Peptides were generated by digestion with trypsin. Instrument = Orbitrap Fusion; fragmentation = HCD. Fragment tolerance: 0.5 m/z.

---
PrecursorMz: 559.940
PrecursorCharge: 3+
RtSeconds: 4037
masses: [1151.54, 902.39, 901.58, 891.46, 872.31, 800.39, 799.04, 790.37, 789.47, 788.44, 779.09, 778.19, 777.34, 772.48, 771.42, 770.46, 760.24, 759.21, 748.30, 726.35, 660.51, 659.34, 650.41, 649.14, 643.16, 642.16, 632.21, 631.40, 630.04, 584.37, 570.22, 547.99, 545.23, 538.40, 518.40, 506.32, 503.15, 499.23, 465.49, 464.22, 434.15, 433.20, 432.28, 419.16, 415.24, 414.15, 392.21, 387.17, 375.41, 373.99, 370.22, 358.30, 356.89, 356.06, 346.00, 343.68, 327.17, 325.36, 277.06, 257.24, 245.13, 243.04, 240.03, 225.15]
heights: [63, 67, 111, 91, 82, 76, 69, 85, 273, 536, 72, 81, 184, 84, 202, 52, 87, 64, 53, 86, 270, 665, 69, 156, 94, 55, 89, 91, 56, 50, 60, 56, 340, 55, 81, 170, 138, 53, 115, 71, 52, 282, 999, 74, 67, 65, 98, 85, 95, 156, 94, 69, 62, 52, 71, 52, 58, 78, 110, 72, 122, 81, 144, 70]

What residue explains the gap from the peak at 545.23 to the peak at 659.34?
That is a gap of 114.11, so it matches asparagine (N) (residue mass 114.04).

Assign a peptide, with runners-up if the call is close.
  EDFEQQLENIGSIR (prob. 99%)

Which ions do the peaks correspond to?
245.13 (b2); 358.30 (y3-NH3); 392.21 (b3); 415.24 (y4-NH3); 432.28 (y4); 433.20 (y4 13C); 503.15 (b4-H2O); 506.32 (y9-H2O++); 545.23 (y5); 649.14 (b5); 659.34 (y6); 660.51 (y6 13C); 760.24 (b6-NH3); 770.46 (y7-H2O); 771.42 (y7-NH3); 772.48 (y7-NH3 13C); 777.34 (b6); 778.19 (b6 13C); 788.44 (y7); 789.47 (y7 13C); 901.58 (y8); 902.39 (y8 13C)

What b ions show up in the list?
b2, b3, b5 and b6.